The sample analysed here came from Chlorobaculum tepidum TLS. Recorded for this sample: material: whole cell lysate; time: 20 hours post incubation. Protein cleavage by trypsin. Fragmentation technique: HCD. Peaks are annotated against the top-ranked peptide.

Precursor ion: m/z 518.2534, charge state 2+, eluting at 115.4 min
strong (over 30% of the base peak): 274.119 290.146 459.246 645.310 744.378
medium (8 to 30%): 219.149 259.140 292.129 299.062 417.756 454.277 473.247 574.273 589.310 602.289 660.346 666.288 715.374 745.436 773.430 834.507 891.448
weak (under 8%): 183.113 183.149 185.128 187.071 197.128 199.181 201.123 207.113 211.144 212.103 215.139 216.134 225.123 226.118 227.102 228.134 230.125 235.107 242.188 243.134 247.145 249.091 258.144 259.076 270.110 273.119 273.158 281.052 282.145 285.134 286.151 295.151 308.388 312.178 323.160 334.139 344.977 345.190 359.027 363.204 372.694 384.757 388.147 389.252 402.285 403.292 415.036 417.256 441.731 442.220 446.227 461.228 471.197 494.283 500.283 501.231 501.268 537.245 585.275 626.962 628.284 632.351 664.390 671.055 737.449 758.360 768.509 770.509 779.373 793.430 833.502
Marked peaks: 312.178 [y2], 459.246 [y3], 574.273 [y4], 645.310 [y5], 323.160 [y5^2], 744.378 [y6], 372.694 [y6^2], 891.448 [y7], 446.227 [y7^2], 292.129 [b3], 295.151 [y2-NH3], 442.220 [y3-NH3], 628.284 [y5-NH3], 274.119 [b3-H2O], 334.139 [ADF internal], 471.197 [ADFH internal]
Possible sequences: {"GSFVADFHR": 0.99}
Modifications: none; Monoisotopic mass: 1034.4934 Da; Backbone bonds with an ion: 6 of 8; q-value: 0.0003; Source protein: Fructose-1,6-bisphosphatase class 1 (fbp, Q8KFG8); Residues: 244-252; Order not shown by the fragments: G1-S2, H8-R9